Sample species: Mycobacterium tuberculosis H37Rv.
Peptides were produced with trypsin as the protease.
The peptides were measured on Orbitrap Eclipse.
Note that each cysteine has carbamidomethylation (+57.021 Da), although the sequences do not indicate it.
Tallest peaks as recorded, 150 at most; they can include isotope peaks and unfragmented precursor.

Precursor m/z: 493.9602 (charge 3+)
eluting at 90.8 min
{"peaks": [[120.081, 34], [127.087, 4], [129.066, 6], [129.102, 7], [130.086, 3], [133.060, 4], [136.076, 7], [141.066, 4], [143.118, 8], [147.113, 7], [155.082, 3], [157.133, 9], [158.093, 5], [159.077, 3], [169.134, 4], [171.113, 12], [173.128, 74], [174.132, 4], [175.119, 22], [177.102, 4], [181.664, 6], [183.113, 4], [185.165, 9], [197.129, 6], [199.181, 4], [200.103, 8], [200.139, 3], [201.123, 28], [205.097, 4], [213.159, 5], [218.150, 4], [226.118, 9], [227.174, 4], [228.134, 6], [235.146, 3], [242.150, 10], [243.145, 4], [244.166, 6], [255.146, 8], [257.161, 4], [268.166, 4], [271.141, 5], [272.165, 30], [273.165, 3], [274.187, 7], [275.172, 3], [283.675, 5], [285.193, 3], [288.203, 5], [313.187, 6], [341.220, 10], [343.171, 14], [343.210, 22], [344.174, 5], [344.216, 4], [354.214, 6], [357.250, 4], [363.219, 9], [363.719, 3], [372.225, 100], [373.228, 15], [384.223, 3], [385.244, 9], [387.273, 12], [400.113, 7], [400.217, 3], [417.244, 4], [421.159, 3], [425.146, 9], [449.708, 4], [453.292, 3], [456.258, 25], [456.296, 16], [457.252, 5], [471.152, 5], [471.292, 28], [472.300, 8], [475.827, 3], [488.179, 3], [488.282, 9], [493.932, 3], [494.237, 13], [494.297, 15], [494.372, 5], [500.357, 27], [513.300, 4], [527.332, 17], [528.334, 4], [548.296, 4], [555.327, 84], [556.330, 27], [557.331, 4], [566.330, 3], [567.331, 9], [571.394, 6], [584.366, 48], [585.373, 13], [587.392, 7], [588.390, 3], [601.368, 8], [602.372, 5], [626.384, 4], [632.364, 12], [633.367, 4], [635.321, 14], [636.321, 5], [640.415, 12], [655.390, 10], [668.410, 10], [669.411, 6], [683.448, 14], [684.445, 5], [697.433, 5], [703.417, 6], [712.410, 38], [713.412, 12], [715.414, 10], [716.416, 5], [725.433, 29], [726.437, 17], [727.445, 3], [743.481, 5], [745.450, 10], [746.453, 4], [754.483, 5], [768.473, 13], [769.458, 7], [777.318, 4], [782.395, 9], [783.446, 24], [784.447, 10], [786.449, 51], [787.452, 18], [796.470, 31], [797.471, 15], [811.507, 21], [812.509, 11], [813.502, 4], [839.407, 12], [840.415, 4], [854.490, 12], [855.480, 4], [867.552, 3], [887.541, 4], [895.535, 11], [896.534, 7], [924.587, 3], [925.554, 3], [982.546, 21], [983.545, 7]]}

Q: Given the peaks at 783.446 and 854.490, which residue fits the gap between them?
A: A difference of 71.044 is observed; it matches alanine (A), residue mass 71.037.

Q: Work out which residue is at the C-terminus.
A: Arginine (R)

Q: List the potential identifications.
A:
- SLAIIGAAAGAQLAPR - very strong, 99%

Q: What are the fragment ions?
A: 175.119 y1, 343.210 y3, 456.296 y4, 655.390 y6, 712.410 y7, 783.446 y8, 854.490 y9, 982.546 y11, 201.123 b2, 272.165 b3, 385.244 b4, 626.384 b7, 697.433 b8, 768.473 b9, 158.093 y1-NH3, 255.146 y2-NH3, 567.331 y5-NH3, 183.113 b2-H2O, 173.128 a2, 244.166 a3, 357.250 a4, 488.282 precursor-NH3(3+), 200.103 internal GAA, 242.150 internal IGA, 271.141 internal GAAA, 313.187 internal AQL, 384.223 internal AQLA, 174.132 a2 isotope, 344.216 y3 isotope, 713.412 y7 isotope, 784.447 y8 isotope, 983.545 y11 isotope
Probable co-eluting peptide: RADLVIGAVLVPGAK (3+, m/z 493.64): 147.113 y1, 218.150 y2, 275.172 y3, 343.171 b3, 372.225 y4, 456.258 b4, 471.292 y5, 555.327 b5, 668.410 b6, 683.448 y7, 725.433 b7, 754.483 y8, 796.470 b8, 811.507 y9, 895.535 b9, 924.587 y10